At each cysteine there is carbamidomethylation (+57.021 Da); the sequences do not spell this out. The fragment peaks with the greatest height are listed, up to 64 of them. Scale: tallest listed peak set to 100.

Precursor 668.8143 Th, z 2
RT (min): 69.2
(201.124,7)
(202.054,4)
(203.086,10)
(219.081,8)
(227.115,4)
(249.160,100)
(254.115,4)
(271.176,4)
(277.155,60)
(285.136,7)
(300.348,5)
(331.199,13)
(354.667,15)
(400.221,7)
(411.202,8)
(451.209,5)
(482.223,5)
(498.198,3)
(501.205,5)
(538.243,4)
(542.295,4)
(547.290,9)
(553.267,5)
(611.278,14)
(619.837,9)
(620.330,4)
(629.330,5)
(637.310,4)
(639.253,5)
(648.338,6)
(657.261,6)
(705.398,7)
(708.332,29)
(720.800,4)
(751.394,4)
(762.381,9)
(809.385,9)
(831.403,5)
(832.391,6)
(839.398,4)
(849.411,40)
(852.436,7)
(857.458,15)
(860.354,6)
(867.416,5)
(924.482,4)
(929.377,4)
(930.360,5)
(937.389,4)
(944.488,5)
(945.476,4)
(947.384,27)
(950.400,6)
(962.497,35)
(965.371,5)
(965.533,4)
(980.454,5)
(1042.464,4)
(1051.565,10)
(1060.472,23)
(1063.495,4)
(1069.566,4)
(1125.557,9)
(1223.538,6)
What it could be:
1. IYISNTFS[+79.9663]PSK	confident, 99%
Modified residues: phosphorylation on S8
Theoretical neutral mass: 1335.6112 Da
Intensity explained: 56%
Cleavages seen: 6 of 10
Taxon: Homo sapiens
Peak identities: 201.12 [int(IS)] | 249.16 [a2] | 277.16 [b2] | 331.20 [y3] | 400.22 [y4-H3PO4] | 498.20 [y4] | 547.29 [y5-H3PO4] | 648.34 [y6-H3PO4] | 762.38 [y7-H3PO4] | 849.41 [y8-H3PO4] | 860.35 [y7] | 929.38 [y8-H2O] | 930.36 [y8-NH3] | 947.38 [y8] | 962.50 [y9-H3PO4] | 1042.46 [y9-H2O] | 1060.47 [y9] | 1125.56 [y10-H3PO4] | 1223.54 [y10]

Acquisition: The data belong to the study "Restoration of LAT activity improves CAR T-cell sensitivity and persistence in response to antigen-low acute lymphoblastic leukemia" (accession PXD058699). The biological source of the sample is Homo sapiens. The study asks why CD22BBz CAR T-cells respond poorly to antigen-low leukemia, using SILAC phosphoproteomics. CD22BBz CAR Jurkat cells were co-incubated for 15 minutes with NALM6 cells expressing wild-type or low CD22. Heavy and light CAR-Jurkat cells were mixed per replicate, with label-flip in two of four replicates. Sample details: strain: Jurkat (CD22BBz CAR clone) co-incubated with NALM6; material: cells; time: 15 min co-incubation; extract: phosphopeptides (TiO2 and Fe-NTA enrichment); fraction: high pH fraction 6. The protein sample was treated with trypsin for digestion. The peptide ions were fragmented by HCD; the mass spectrometer was Q Exactive HF-X.